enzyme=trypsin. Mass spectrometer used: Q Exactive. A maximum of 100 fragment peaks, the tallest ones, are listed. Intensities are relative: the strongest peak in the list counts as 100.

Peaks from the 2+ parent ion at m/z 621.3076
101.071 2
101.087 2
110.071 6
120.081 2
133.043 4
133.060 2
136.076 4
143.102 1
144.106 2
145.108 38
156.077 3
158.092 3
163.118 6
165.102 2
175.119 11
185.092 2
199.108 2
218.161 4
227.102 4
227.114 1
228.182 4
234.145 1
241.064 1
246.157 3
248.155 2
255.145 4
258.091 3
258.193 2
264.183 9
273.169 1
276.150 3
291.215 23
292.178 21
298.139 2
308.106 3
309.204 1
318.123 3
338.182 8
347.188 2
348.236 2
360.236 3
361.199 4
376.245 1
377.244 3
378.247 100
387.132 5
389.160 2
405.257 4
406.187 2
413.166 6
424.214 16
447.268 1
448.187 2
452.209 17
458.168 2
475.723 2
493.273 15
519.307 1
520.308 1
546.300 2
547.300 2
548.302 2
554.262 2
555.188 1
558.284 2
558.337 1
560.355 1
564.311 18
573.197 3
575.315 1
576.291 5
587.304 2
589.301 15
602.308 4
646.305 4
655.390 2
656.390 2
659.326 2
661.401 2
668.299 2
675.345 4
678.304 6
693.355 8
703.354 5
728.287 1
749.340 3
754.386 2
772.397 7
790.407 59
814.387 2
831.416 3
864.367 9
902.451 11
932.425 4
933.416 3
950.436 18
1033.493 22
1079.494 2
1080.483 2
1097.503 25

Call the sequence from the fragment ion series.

In neutral form, the 2+ precursor at m/z 621.3076 has a mass of 1240.601 Da.

y series, read from the C-terminus, starting from water plus a proton (19.018):
y1 291.215: +272.197 = K(+144.10)
y2 378.247: +87.032 = S
y3 493.273: +115.026 = D
y4 564.311: +71.038 = A
y5 693.355: +129.044 = E
y6 790.407: +97.052 = P
y7 950.436: +160.029 = C(+57.02)
From the last y ion to the whole peptide (MH+): 291.17 = F with the terminal +144.10

b ladder as read from the N-terminus, with a proton (1.007) as the base:
b1 292.178: +291.171 = F with the terminal +144.10
b2 452.209: +160.031 = C(+57.02)
b4 678.304: +226.095 = a gap that fits E + P (order open)
b5 749.340: +71.036 = A
b6 864.367: +115.027 = D
Mass difference, last b ion to MH+ minus H2O: 359.23 = a gap that fits K(+144.10) + S (order open)

The matched peptide reads [iTRAQ4plex]-FC[Carbamidomethyl]PEADSK[iTRAQ4plex] and has a calculated mass of 1240.600 Da.

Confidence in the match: 99%
Fragment annotation: 120.081 = Imm-F; 133.043 = Imm-C(cam); 145.108 = intact tag; 199.108 = int. PE-28; 227.102 = int. PE; 258.091 = int. C[Carbamidomethyl]P; 264.183 = a1; 291.215 = y1; 292.178 = b1; 298.139 = int. PEA; 360.236 = y2-18; 378.247 = y2; 387.132 = int. C[Carbamidomethyl]PE; 413.166 = int. PEAD; 424.214 = a2; 452.209 = b2; 458.168 = int. C[Carbamidomethyl]PEA; 475.723 = y7^2; 493.273 = y3; 546.300 = y4-18; 564.311 = y4; 675.345 = y5-18; 678.304 = b4; 693.355 = y5; 749.340 = b5; 772.397 = y6-18; 790.407 = y6; 864.367 = b6; 932.425 = y7-18; 933.416 = y7-17; 950.436 = y7